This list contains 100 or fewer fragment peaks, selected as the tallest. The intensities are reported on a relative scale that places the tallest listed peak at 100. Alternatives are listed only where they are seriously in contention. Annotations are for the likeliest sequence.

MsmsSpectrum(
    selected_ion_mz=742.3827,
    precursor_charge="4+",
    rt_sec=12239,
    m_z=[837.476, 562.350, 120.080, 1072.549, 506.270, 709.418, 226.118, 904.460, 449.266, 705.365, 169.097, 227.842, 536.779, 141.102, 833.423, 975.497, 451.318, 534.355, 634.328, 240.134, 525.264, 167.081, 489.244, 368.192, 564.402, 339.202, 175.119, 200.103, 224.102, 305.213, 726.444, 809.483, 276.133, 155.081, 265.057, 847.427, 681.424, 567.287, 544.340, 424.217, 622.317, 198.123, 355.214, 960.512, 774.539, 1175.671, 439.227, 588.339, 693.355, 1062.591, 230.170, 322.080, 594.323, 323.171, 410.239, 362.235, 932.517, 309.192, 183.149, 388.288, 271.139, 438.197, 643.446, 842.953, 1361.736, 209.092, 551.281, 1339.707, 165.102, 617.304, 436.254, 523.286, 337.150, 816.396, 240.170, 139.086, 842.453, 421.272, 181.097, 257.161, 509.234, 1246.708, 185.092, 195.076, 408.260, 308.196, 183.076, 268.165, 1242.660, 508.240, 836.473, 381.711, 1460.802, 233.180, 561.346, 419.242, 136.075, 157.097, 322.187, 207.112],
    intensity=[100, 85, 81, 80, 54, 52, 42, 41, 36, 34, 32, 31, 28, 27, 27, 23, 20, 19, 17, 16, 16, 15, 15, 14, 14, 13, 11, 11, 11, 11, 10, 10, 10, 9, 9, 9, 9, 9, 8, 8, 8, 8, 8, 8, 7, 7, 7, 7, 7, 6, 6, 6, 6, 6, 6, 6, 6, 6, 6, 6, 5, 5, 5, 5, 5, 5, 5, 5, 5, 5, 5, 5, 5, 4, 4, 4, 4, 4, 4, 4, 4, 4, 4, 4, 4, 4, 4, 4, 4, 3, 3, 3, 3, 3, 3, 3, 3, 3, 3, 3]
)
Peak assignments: 175.119 = y1 +R, 322.187 = y2 +F, 506.270 = y4 +PS, 634.328 = y5 +Q, 705.365 = y6 +A, 833.423 = y7 +Q, 904.460 = y8 +A, 975.497 = y9 +A, 1072.549 = y10 +P, 536.779 = y10 2+, 1242.660 = y12 +GL, 1339.707 = y13 +P, 362.235 = b1 +[TMTpro]-G, 449.266 = b2 +S, 562.350 = b3 +I, 709.418 = b4 +F, 837.476 = b5 +Q, 1062.591 = b7 +PQ, 1175.671 = b8 +L, 1246.708 = b9 +A, 1361.736 = b10 +D, 1460.802 = b11 +V, 489.244 = y4-NH3, 617.304 = y5-NH3, 816.396 = y7-NH3, 847.427 = y17-H3PO4 2+, 544.340 = b3-H2O, 421.272 = a2, 534.355 = a3, 681.424 = a4, 809.483 = a5, 141.102 = int PA-CO, 155.081 = int PG, 157.097 = int PS-CO, 167.081 = int PS-H2O, 169.097 = int PA, 185.092 = int PS, 198.123 = int QP-CO, 200.103 = int AQ, 226.118 = int QP, 240.134 = int PAA, 265.057 = int S[Phospho]P, 268.165 = int PGL, 271.139 = int AAQ, 276.133 = int FQ, 322.080 = int S[Phospho]PG, 339.202 = int PQL, 368.192 = int PAAQ, 410.239 = int PQLA, 436.254 = int PGLPA, 439.227 = int PAAQA, 525.264 = int PQLAD, 567.287 = int PAAQAQ, 120.080 = imm(F), 305.213 = whole tag
Peptide candidates:
1. [TMTpro]-GSIFQPQLADVS[Phospho]PGLPAAQAQPSFR 0.99
Modified residues: a TMTpro tag on the N-terminus and phosphorylation on S12
Chemical formula: C124[13C]7H206N33[15N]2O41P
Theoretical neutral mass: 2965.5024 Da
Share of listed intensity explained: 79%
Backbone bonds with an ion: 21 of 24
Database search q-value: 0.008
From protein: Cullin-7 (CUL7, Q14999)
Residues: 328-352
Order not fixed by the main ion series: P6-Q7, G14-L15, P22-S23

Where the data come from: Sample species: Homo sapiens. Experimental condition: method: TMTpro 18-plex, Orbitrap HCD MS2. Protease used: trypsin. Fragmentation mode: HCD.